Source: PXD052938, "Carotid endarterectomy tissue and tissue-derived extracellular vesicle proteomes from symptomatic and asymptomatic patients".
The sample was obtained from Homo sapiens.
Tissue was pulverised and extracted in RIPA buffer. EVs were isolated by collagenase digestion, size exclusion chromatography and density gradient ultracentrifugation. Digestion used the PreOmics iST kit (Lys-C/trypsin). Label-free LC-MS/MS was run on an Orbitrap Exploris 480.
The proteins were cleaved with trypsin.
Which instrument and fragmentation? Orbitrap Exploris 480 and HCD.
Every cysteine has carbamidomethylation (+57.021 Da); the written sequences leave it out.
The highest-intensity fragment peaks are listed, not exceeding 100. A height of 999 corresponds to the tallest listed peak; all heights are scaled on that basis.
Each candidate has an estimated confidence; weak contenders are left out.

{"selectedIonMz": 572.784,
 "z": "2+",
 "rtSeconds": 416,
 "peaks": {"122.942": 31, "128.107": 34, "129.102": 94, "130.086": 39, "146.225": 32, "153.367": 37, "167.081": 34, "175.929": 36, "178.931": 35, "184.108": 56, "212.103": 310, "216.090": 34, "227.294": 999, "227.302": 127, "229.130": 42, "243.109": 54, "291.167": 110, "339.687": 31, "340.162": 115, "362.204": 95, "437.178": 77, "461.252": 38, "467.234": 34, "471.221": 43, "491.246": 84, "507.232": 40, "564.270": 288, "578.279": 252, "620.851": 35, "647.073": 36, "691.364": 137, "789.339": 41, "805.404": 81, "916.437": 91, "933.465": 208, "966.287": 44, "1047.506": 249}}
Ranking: {"PNQNLSEASGK": "99%"}
Modifications: none; Calculated mass: 1143.5520 Da; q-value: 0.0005; Observed mass: 1143.553 Da
Identified fragments: 129.102 = y1-18 | 130.086 = y1-17 | 184.108 = a2 | 212.103 = b2 | 243.109 = NQ internal | 291.167 = y3 | 340.162 = b3 | 362.204 = y4 | 437.178 = b4-17 | 467.234 = y9^2 | 491.246 = y5 | 564.270 = prec-17^2 | 578.279 = y6 | 691.364 = y7 | 805.404 = y8 | 916.437 = y9-17 | 933.465 = y9 | 1047.506 = y10